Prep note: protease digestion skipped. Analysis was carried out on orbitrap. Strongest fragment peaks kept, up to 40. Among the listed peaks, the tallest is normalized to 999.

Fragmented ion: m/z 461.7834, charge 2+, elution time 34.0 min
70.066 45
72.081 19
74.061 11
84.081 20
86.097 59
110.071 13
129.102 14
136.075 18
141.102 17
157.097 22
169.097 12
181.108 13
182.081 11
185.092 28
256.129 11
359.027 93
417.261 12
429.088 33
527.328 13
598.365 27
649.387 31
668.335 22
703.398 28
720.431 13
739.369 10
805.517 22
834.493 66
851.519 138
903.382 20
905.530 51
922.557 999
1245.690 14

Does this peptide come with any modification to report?
None to report.

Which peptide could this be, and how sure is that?
APRAPRALA
Certainty: 0.99
Alternatives: nothing close

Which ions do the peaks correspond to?
70.07: imm(P), 86.10: imm(L/I), 141.10: a2, 169.10: b2, 417.26: b8^2, 527.33: y5, 598.37: y6, 649.39: b6, 703.40: b7-NH3, 720.43: b7, 834.49: y8-NH3, 851.52: y8, 922.56: p

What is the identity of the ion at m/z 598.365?
Ion: y6. m/z: 598.365. Corresponds to the last 6 residues (APRALA), charge 1+.

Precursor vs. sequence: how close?
Error in ppm: +1.5 (calculated m/z 461.7827).

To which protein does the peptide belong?
Tricarboxylate transport protein, mitochondrial (SLC25A1, P53007), residues 3 to 11.